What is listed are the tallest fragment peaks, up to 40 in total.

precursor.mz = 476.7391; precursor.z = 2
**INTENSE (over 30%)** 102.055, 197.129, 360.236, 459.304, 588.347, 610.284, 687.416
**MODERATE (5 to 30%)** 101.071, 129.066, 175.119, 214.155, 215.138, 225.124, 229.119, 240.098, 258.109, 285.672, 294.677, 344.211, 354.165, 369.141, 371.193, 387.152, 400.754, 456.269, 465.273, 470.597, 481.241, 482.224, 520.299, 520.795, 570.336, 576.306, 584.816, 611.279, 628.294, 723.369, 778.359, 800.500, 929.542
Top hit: MRDLFDR
Conf.: weak, 60%
Other candidates: something unlisted [weak, 40%]
Explained peaks:
- y1+, 175.119
- b6+, 778.359
Probably mixed in: QIEQEIVEVGKR (3+, m/z 476.60): y3+ 360.236, b3+ 371.193, y4+ 459.304, y5+ 588.347, b5+ 628.294, y6+ 687.416, y7+ 800.500, y8+ 929.542

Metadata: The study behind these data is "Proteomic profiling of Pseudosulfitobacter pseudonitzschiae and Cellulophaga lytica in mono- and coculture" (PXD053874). Species in the dataset: Cellulophaga lytica and Pseudosulfitobacter pseudonitzschiae. Recorded for this sample: material: cells from agar colonies; medium: RMAR agar (1.2% agar). The peptides come from proteins digested with trypsin. Note that the data were acquired on Orbitrap Exploris 480 with HCD fragmentation.